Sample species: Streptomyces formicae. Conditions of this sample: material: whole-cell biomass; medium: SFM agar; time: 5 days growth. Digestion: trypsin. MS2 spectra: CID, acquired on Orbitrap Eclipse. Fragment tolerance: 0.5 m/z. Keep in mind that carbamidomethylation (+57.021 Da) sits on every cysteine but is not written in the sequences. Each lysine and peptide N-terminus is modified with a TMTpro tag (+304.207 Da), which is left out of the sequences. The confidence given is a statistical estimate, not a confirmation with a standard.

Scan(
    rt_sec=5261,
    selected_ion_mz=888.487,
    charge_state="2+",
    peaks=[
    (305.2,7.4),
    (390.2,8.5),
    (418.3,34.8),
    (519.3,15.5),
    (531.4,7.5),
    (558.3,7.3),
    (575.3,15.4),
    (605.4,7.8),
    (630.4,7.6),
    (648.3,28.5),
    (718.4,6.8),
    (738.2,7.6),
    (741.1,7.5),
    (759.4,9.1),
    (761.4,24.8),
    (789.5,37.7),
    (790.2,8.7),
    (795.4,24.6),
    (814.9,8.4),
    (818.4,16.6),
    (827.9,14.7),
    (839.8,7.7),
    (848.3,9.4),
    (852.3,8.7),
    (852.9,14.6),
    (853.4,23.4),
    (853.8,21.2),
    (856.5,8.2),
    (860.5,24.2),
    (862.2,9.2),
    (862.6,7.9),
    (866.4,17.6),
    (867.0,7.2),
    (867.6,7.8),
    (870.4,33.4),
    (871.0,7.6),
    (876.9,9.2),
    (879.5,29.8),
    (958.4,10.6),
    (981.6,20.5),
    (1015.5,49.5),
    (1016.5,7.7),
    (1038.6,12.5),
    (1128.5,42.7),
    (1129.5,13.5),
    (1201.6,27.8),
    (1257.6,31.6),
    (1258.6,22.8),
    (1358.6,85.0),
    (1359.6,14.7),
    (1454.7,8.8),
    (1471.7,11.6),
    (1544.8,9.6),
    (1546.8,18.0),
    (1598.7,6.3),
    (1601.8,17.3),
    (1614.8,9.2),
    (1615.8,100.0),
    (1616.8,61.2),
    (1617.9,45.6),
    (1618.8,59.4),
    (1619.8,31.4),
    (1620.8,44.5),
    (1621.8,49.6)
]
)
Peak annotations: y2-NH3 = 305.2 | a1 = 390.2 | b1 = 418.3 | b2 = 519.3 | y5-NH3 = 558.3 | y5 = 575.3 | b3-H2O = 630.4 | b3 = 648.3 | y6 = 738.2 | b4 = 761.4 | y7 = 795.4 | b5 = 818.4 | precursor-H2O++ = 879.5 | y8 = 958.4 | b6 = 981.6 | y9 = 1015.5 | y9 isotope = 1016.5 | b7 = 1038.6 | y10 = 1128.5 | y10 isotope = 1129.5 | b8 = 1201.6 | y11 = 1257.6 | y12 = 1358.6 | y12 isotope = 1359.6 | b11 = 1454.7 | b12 = 1601.8
Ranking: {"LTELGYGYGPVFR": "99%"}
Mods: only the fixed ones; Molecular formula: C78[13C]7H127N17[15N]2O22; Calculated monoisotopic mass: 1774.9579 Da; Intensity explained: 42%; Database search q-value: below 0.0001; Source protein: Malonyl CoA-acyl carrier protein transacylase (KY5_7334, A0A291QLB3); Precursor neutral mass: 1774.959 Da; Residues whose order the peaks leave open: G9-V11